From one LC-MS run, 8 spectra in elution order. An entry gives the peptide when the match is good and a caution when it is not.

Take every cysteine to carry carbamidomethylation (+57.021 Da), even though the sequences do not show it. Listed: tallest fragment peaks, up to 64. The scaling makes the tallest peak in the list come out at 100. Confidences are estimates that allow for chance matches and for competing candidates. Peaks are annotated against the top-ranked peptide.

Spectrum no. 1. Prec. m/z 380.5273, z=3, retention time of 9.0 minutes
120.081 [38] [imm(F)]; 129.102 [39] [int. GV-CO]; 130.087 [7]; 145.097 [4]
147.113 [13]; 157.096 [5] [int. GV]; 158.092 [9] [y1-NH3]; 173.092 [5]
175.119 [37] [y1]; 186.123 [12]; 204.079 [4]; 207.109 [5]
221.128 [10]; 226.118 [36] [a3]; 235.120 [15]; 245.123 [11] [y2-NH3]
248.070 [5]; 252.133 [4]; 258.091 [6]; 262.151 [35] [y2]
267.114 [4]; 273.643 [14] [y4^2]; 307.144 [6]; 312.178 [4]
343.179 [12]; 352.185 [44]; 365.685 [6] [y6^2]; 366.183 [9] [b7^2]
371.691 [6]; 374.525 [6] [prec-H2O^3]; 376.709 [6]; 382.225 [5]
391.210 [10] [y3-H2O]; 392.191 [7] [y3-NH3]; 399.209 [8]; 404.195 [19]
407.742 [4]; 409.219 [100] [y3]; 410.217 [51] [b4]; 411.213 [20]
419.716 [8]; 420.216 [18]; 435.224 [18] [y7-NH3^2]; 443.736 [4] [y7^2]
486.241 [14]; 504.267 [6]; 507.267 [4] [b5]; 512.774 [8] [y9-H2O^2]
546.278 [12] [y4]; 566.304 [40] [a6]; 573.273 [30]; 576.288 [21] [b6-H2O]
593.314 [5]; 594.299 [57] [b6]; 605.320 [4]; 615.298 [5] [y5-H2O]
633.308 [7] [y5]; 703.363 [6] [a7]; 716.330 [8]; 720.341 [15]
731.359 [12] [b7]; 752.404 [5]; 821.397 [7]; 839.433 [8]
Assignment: N[Ammonia-loss]GVRPSHFSR, fair, 70%
Neutral mass: 1138.560 Da

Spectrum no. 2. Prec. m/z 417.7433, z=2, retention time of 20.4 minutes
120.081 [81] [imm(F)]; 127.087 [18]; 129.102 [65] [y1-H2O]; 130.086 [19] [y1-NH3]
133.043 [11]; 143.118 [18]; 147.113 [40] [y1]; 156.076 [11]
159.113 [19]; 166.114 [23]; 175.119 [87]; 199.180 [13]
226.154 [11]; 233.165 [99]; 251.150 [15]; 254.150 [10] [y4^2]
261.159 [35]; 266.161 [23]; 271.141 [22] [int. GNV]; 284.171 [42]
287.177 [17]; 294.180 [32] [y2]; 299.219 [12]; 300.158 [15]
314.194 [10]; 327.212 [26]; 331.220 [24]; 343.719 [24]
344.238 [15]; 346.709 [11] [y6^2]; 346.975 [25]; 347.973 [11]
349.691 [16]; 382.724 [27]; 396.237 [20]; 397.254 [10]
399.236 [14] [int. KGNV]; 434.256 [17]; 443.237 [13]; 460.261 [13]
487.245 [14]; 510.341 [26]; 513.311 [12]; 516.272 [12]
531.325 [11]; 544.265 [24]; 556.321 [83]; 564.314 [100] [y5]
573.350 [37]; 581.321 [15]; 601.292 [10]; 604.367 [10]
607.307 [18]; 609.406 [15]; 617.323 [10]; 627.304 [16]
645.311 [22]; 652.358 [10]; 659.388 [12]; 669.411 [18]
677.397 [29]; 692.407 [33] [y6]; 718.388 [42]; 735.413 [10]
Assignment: [Carbamyl]-VKGNVFK, tentative, 60%; or VK[Carbamyl]GNVFK, speculative, 25%
Neutral mass: 833.472 Da

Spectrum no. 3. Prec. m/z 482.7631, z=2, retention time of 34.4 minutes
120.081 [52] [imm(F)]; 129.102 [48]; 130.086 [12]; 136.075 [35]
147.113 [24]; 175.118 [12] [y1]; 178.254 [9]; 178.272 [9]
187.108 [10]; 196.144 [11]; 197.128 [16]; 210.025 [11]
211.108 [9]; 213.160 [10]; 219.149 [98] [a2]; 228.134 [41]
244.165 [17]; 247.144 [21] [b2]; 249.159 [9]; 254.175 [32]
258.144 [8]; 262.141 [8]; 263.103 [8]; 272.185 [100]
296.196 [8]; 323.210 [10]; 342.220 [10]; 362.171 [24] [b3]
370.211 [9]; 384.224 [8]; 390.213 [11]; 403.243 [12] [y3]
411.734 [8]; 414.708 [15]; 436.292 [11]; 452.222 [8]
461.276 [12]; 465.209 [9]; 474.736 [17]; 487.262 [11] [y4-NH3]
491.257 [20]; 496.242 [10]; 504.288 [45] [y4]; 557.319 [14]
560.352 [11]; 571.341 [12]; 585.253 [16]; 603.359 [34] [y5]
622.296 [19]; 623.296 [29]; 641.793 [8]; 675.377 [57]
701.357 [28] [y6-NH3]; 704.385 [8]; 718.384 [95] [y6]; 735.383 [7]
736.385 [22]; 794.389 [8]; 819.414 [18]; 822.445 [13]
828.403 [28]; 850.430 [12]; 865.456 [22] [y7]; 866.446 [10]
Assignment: VFDVTK[Carbamyl]GR, good, 90%
Modified residues: carbamylation on K6
Explained intensity: 34%
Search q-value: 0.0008
Neutral mass: 963.512 Da

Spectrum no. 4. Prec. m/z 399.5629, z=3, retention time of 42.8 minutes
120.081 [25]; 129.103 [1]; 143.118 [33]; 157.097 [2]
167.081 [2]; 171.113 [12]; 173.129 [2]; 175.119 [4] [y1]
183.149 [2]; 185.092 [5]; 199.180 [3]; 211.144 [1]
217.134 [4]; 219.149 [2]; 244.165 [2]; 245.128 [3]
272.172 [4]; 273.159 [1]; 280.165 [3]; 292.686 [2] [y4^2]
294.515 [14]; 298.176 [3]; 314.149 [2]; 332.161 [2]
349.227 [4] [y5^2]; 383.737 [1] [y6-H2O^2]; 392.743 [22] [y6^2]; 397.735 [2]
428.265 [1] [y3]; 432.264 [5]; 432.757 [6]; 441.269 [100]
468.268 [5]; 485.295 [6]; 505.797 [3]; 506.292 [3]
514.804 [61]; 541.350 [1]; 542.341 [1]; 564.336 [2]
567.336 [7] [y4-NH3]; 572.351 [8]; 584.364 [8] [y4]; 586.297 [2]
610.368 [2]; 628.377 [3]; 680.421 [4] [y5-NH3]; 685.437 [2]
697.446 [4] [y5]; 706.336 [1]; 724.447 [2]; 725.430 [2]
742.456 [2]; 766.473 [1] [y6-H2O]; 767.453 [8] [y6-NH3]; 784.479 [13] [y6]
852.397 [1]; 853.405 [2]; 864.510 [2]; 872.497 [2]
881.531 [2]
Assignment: QEPGSLRRPR via the M+1 peak, tentative, 55%; or QEGPSLRRPR via the M+1 peak, speculative, 35%
Neutral mass: 1195.667 Da (M+1 peak)

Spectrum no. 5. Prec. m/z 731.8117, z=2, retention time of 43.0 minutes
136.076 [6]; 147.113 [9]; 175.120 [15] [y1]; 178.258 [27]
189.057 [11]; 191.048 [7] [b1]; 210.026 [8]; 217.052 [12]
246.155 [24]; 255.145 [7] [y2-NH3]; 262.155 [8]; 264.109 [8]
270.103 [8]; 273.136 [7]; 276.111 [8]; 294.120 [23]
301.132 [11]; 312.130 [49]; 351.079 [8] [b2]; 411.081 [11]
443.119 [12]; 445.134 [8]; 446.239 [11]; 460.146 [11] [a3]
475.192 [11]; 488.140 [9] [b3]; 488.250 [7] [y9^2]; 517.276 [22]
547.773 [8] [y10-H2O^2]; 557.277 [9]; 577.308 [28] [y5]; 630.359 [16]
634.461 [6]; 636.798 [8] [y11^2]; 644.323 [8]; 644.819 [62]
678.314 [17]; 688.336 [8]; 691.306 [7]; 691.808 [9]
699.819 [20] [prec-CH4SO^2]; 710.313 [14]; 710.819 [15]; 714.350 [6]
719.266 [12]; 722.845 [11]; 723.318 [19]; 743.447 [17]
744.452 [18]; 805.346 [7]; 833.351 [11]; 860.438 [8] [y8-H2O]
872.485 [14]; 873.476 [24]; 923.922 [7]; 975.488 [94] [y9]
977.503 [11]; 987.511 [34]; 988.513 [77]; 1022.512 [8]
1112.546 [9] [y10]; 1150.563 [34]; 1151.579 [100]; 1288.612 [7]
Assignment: [Carbamyl]-M[Oxidation]CHPSVDGFTPR, tentative, 40%
Neutral mass: 1461.609 Da

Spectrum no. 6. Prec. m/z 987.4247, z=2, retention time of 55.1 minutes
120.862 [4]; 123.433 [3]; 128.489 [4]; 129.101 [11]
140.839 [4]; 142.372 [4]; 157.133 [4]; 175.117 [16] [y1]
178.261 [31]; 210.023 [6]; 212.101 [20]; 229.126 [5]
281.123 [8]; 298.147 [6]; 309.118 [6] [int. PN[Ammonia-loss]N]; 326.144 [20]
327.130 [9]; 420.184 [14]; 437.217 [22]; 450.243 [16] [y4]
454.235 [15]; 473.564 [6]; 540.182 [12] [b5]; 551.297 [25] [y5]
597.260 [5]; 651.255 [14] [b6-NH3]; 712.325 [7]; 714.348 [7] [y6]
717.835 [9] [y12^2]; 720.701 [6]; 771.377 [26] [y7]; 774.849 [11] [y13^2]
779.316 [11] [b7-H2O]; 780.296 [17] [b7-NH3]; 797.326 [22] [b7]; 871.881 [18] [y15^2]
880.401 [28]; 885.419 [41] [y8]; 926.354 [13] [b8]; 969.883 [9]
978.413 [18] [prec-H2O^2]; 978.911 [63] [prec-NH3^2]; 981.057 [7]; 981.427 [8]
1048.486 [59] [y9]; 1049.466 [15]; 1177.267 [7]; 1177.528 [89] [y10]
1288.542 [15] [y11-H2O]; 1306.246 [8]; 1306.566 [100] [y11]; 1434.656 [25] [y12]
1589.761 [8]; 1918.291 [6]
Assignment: CAPN[Ammonia-loss]NKEEYNGYTGAFR, tentative, 60%; or CAPNN[Ammonia-loss]KEEYNGYTGAFR, speculative, 10%
Neutral mass: 1972.835 Da

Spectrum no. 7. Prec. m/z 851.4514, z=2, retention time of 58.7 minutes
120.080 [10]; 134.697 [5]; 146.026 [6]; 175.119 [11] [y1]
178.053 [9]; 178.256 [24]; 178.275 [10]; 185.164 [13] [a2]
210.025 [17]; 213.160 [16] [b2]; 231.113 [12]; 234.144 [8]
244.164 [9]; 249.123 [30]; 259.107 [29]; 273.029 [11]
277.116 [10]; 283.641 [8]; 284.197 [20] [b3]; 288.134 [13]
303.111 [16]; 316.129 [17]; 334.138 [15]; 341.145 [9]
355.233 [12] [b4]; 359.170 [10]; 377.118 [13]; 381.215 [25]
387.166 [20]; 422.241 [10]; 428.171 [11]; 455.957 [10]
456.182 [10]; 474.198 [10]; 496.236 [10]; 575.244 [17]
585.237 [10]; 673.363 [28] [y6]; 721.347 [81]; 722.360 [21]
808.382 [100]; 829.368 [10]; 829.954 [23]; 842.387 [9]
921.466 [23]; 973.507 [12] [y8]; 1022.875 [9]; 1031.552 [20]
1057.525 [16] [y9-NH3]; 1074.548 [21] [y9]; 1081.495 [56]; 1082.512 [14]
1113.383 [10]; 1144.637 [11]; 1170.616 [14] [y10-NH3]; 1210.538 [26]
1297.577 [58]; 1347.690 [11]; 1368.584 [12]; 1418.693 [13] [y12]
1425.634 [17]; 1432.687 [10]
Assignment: VLAACLTEK[Carbamyl]GAEQLR, good, 90%
Modified residues: carbamylation on K9
Explained intensity: 16%
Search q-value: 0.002
Neutral mass: 1700.888 Da

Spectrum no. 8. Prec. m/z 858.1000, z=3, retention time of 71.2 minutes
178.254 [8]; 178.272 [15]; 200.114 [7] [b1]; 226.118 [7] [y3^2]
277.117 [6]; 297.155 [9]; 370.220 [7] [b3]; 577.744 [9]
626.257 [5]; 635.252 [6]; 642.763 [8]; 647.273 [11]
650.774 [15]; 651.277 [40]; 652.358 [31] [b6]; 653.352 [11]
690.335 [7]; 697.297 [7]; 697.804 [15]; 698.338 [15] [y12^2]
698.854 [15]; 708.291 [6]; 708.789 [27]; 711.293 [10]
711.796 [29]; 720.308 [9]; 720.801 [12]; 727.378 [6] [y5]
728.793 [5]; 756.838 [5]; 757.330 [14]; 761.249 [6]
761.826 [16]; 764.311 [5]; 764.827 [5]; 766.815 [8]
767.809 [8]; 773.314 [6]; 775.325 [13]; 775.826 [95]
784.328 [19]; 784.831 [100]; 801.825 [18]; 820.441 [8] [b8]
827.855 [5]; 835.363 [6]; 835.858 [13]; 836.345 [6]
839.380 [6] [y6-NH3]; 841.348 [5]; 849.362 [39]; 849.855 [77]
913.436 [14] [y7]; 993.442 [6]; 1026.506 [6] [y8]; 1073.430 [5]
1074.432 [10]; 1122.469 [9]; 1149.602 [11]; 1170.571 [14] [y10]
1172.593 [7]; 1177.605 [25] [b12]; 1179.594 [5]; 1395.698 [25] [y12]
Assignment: [Carbamyl]-RVAGPQPAQTGAPQGSLGEYLFER, speculative, 35%
Neutral mass: 2571.278 Da

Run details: The sample was sourced from Mus musculus. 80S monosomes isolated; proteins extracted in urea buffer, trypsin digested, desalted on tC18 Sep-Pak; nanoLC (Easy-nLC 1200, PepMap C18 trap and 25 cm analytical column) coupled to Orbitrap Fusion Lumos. Sample conditions: material: liver; time: adult; extract: 80S ribosome (monosome) proteins. Protein digestion was performed with trypsin. Instrument used: Orbitrap Fusion Lumos. Fragmentation used: HCD.